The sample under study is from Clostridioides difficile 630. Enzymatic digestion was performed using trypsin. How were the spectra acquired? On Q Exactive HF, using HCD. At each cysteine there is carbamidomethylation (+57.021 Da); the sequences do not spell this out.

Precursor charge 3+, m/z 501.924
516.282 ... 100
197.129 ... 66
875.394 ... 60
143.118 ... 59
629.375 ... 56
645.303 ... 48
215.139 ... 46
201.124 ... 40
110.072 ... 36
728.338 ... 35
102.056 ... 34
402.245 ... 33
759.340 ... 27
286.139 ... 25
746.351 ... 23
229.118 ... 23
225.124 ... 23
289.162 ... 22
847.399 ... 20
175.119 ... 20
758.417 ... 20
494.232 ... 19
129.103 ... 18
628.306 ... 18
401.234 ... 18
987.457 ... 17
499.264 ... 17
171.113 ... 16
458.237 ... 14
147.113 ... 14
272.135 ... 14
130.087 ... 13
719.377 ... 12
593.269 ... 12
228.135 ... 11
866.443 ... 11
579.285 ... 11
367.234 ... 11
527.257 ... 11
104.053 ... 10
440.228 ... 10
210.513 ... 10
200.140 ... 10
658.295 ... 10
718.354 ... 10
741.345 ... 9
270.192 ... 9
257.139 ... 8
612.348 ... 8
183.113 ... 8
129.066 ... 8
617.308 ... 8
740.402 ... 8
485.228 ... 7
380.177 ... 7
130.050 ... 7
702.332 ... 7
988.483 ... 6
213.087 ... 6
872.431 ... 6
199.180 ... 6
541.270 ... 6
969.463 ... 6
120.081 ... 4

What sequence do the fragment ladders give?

Precursor (3+) at m/z 501.924: neutral mass 1502.750 Da.

y series, read from the C-terminus, beginning at water plus a proton (19.018):
y1 175.119: +156.101 = R
y2 289.162: +114.043 = N
y3 402.245: +113.083 = L/I
y5 629.375: +227.130 = maybe A + R, or L/I + N, or Q + V; order not shown
y6 758.417: +129.042 = E
From: last y ion; to: whole peptide (MH+); difference: 745.34 = residues not identified by this step

Reading from the N-terminal end, the b series starts at a proton (1.007):
b2 270.192: +269.185 = maybe L/I + R; order not shown
b3 401.234: +131.042 = M
b5 645.303: +244.069 = maybe D + E, or M(+15.99) + P; order not shown
b6 746.351: +101.048 = T
b7 875.394: +129.043 = E
b8 988.483: +113.089 = L/I

Joining the ladders at b 988.483 and y 402.245: 114.04 = N

What the steps support is <gap 269.185>M<gap 244.069>TELNLNR; they leave the rest open. L = Leu or Ile.

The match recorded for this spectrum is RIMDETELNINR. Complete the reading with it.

269.185 Da is RI, whose residues add up to 269.185.
244.069 Da is DE, whose residues add up to 244.070.
Whole peptide: calculated 1502.751 Da, measured 1502.750.

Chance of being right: 99%
Matched peaks: {"875.394": "b7", "629.375": "y5", "645.303": "b5", "728.338": "b6-H2O", "102.056": "Imm-E", "402.245": "y3", "746.351": "b6", "289.162": "y2", "847.399": "a7", "175.119": "y1", "758.417": "y6", "401.234": "b3", "499.264": "y4-NH3", "272.135": "y2-NH3", "228.135": "int LN", "104.053": "Imm-M", "200.140": "int LN-CO", "718.354": "a6", "270.192": "b2", "612.348": "y5-NH3", "617.308": "a5", "740.402": "y6-H2O", "988.483": "b8"}